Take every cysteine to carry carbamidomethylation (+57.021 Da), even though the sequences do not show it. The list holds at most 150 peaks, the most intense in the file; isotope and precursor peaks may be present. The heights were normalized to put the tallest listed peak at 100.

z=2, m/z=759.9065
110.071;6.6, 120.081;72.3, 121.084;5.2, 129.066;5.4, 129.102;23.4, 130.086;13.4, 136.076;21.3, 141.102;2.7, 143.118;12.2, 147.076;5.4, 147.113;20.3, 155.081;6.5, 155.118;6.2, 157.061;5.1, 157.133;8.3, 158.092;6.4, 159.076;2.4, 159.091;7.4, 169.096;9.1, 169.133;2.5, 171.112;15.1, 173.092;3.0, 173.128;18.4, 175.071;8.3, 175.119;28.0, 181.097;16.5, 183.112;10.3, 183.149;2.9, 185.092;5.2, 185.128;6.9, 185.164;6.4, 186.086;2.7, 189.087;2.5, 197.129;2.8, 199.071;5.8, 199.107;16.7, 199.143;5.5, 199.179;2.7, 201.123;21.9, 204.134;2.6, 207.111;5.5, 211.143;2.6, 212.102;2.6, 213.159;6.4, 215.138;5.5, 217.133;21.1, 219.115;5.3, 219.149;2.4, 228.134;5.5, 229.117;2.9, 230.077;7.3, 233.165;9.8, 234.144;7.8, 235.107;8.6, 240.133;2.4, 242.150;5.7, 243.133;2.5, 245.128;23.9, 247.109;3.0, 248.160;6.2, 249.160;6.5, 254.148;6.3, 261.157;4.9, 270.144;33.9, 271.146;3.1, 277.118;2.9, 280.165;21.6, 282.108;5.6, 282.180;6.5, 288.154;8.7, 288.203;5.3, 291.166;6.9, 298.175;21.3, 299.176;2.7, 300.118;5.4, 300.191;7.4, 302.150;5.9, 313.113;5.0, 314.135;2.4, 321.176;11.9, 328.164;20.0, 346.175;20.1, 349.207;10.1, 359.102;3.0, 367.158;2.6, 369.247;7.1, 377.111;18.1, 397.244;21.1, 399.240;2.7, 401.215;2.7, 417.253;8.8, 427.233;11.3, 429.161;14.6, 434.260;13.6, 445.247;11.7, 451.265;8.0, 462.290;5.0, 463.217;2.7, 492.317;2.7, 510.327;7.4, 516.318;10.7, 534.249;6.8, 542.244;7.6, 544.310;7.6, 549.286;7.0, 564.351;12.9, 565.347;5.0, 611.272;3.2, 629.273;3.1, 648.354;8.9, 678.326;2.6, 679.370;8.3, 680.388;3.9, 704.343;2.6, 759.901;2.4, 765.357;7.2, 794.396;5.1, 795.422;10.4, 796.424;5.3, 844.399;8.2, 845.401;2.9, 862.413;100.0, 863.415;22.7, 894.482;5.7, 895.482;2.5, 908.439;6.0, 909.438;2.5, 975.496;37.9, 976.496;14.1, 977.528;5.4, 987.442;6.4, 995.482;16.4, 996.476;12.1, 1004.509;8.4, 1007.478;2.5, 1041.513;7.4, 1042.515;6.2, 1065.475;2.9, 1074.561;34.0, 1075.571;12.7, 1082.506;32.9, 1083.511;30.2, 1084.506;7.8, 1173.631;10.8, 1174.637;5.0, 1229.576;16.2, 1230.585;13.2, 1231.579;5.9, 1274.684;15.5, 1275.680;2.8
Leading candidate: FPTVVLPSEDLSSK
Estimated probability: 0.99
Mods: none
Calculated mass: 1517.7977 Da
Share of listed intensity explained: 49%
Protein match: Ribosomal protein (PANT1444_LOCUS17041, A0A7S0F5E8)
Residues: 146-159
Annotation: 120.081 [imm F] | 121.084 [imm F M+1] | 129.102 [y_1-H2O] | 130.086 [y_1-NH3] | 147.113 [y_1] | 217.133 [a_2] | 234.144 [y_2] | 245.128 [b_2] | 270.144 [internal-LSS-H2O] | 271.146 [internal-LSS-H2O M+1] | 280.165 [internal-PTV-H2O] | 282.180 [internal-TVV-H2O] | 288.154 [internal-LSS] | 298.175 [internal-PTV] | 299.176 [internal-PTV M+1] | 300.191 [internal-TVV] | 314.135 [internal-PSE] | 321.176 [y_3] | 328.164 [b_3-H2O] | 346.175 [b_3] | 397.244 [internal-PTVV] | 427.233 [b_4-H2O] | 429.161 [internal-PSED] | 434.260 [y_4] | 445.247 [b_4] | 510.327 [internal-PTVVL] | 516.318 [a_5] | 542.244 [internal-PSEDL] | 544.310 [b_5] | 549.286 [y_5] | 629.273 [internal-PSEDLS] | 678.326 [y_6] | 759.901 [prec 2+] | 765.357 [y_7] | 844.399 [y_8-H2O] | 845.401 [y_8-H2O M+1] | 862.413 [y_8] | 863.415 [y_8 M+1] | 975.496 [y_9] | 976.496 [y_9 M+1] | 1074.561 [y_10] | 1075.571 [y_10 M+1] | 1173.631 [y_11] | 1174.637 [y_11 M+1] | 1274.684 [y_12] | 1275.680 [y_12 M+1]

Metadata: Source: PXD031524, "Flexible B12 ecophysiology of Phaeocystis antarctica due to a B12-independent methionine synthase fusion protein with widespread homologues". Sample source (organism): Phaeocystis antarctica. Proteins were subjected to digestion with trypsin. The data come from Q Exactive.